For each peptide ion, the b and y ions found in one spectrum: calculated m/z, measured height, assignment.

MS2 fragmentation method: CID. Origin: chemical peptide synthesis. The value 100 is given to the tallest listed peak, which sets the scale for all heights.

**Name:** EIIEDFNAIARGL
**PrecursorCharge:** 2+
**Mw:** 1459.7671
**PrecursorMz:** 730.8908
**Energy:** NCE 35
Product m/z	Relative	label
243.134	11	b2
345.224	20	y3
356.218	4	b3
357.716	6	y7 2+
416.262	51	y4
485.261	4	b4
488.764	2	y9 2+
529.346	26	y5
553.285	2	y10 2+
600.288	25	b5
609.828	28	y11 2+
636.833	100	b11 2+
665.344	22	b12 2+
666.370	21	y12 2+
714.426	21	y7
747.356	5	b6
861.494	19	y8
932.436	13	b8
976.521	21	y9
1045.520	26	b9
1105.564	25	y10
1116.557	15	b10
1218.648	14	y11
1272.658	2	b11
1329.680	2	b12

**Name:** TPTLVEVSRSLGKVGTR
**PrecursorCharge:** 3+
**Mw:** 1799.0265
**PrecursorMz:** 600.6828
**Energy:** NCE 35
Product m/z	Relative	label
199.108	6	b2
300.155	3	b3
309.190	2	y6 2+
333.188	4	y3
365.732	1	y7 2+
413.239	7	b4
432.257	12	y4
487.299	7	y9 2+
492.280	6	b9 2+
512.308	6	b5
530.815	18	y10 2+
535.796	8	b10 2+
560.352	3	y5
580.349	49	y11 2+
617.373	21	y6
620.848	1	b12 2+
641.350	2	b6
644.870	56	y12 2+
684.896	8	b13 2+
694.404	100	y13 2+
730.457	2	y7
734.430	7	b14 2+
740.419	1	b7
750.946	78	y14 2+
762.941	2	b15 2+
801.470	65	y15 2+
813.465	3	b16 2+
817.489	6	y8
849.997	5	y16 2+
1070.584	2	b10
1183.668	2	b11

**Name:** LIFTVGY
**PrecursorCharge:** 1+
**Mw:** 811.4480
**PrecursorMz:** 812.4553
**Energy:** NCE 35
Product m/z	Relative	label
338.171	3	y3
374.244	3	b3
439.219	12	y4
475.292	17	b4
574.360	76	b5
586.287	29	y5
631.381	100	b6
699.371	6	y6

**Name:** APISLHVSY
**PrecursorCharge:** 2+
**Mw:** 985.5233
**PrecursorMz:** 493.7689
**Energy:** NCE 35
Product m/z	Relative	label
169.097	11	b2
182.081	20	y1
269.113	24	y2
282.181	9	b3
310.182	2	b6 2+
359.716	6	b7 2+
368.182	13	y3
369.213	6	b4
403.232	34	b8 2+
409.724	19	y7 2+
458.250	100	y8 2+
482.297	3	b5
505.241	8	y4
618.325	9	y5
619.356	18	b6
705.357	54	y6
718.425	35	b7
805.457	25	b8
818.441	39	y7
915.493	2	y8

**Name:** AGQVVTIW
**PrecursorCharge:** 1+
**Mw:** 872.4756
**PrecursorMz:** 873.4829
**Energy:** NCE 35
Product m/z	Relative	label
356.193	6	b4
455.261	16	b5
518.297	4	y4
556.309	20	b6
669.393	100	b7
745.424	2	y6

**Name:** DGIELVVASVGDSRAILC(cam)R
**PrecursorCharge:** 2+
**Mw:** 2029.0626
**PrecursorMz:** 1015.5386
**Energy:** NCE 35
Product m/z	Relative	label
415.182	2	b4
448.234	2	y3
528.266	3	b5
561.318	1	y4
627.335	5	b6
632.355	5	y5
652.841	2	y12 2+
699.865	2	b14 2+
702.375	4	y13 2+
726.403	4	b7
751.909	2	y14 2+
797.440	5	b8
808.451	13	y15 2+
875.488	48	y7
884.472	2	b9
929.514	2	y17 2+
958.025	100	y18 2+
983.541	10	b10
990.515	2	y8
1047.536	1	y9
1155.589	2	b12
1233.637	2	y11
1304.674	2	y12
1398.722	2	b14
1582.844	2	b16
1855.958	1	b18
1858.021	1	y17

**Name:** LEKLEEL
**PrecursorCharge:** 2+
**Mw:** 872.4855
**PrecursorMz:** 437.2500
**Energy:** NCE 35
Product m/z	Relative	label
132.102	9	y1
242.660	5	b4 2+
243.134	61	b2
261.145	7	y2
371.229	23	b3
380.708	5	y6 2+
390.187	4	y3
484.313	6	b4
503.271	6	y4
613.356	31	b5
631.366	100	y5
742.398	60	b6
760.409	27	y6

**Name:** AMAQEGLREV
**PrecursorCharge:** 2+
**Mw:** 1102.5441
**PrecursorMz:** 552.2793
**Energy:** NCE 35
Product m/z	Relative	label
203.085	16	b2
247.129	6	y2
274.122	9	b3
402.181	9	b4
403.230	53	y3
415.722	8	y7 2+
429.219	11	b8 2+
451.241	42	y8 2+
493.740	100	b9 2+
516.314	17	y4
531.223	25	b5
573.336	62	y5
588.245	4	b6
701.329	22	b7
702.378	54	y6
830.437	18	y7
857.430	36	b8
901.474	40	y8
986.472	9	b9

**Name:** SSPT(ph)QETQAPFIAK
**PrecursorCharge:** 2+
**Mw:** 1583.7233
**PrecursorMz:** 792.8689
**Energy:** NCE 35
Product m/z	Relative	label
331.234	3	y3
387.729	9	y7 2+
438.253	1	y8 2+
453.138	2	b4
478.302	3	y4
566.803	2	y10 2+
575.355	42	y5
581.197	5	b5
646.392	39	y6
657.310	52	y11 2+
705.837	100	y12 2+
710.239	8	b6
749.353	8	y13 2+
774.451	34	y7
875.499	19	y8
939.346	8	b8
1004.541	14	y9
1010.383	10	b9
1132.600	3	y10
1313.614	1	y11
1367.588	5	b12
1438.625	4	b13

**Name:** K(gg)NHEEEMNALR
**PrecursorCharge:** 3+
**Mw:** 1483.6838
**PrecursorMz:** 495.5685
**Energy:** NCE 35
Product m/z	Relative	label
175.119	8	y1
237.145	3	y4 2+
247.627	1	b3 2+
288.203	22	y2
302.665	17	y5 2+
312.148	10	b4 2+
357.188	6	b2
359.240	37	y3
367.187	2	y6 2+
376.670	24	b5 2+
441.191	55	b6 2+
473.283	100	y4
496.229	1	y8 2+
506.711	32	b7 2+
563.733	22	b8 2+
564.759	20	y9 2+
599.251	18	b9 2+
604.324	43	y5
621.780	11	y10 2+
623.290	8	b4
655.793	4	b10 2+
733.366	21	y6
752.332	7	b5
862.409	7	y7
881.375	12	b6
1012.415	2	b7

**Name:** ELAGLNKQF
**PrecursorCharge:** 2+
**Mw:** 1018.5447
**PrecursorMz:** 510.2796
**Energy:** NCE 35
Product m/z	Relative	label
166.086	72	y1
243.134	32	b2
268.645	13	y4 2+
294.145	22	y2
314.171	10	b3
325.187	3	y5 2+
353.698	44	y6 2+
363.711	19	b7 2+
371.193	18	b4
389.216	24	y7 2+
422.240	24	y3
427.740	90	b8 2+
445.758	4	y8 2+
484.277	74	b5
536.283	84	y4
598.320	9	b6
649.367	15	y5
706.388	56	y6
726.414	44	b7
777.425	69	y7
854.473	100	b8
890.509	1	y8

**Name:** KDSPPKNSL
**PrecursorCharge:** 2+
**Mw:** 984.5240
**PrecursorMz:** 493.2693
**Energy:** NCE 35
Product m/z	Relative	label
219.134	12	y2
244.129	38	b2
327.184	8	b6 2+
331.161	28	b3
333.177	6	y3
371.708	12	y7 2+
384.206	6	b7 2+
427.722	20	b8 2+
428.214	16	b4
429.222	60	y8 2+
461.272	20	y4
525.267	6	b5
558.325	22	y5
653.362	46	b6
655.377	62	y6
742.409	100	y7
767.405	6	b7
854.437	2	b8
857.436	60	y8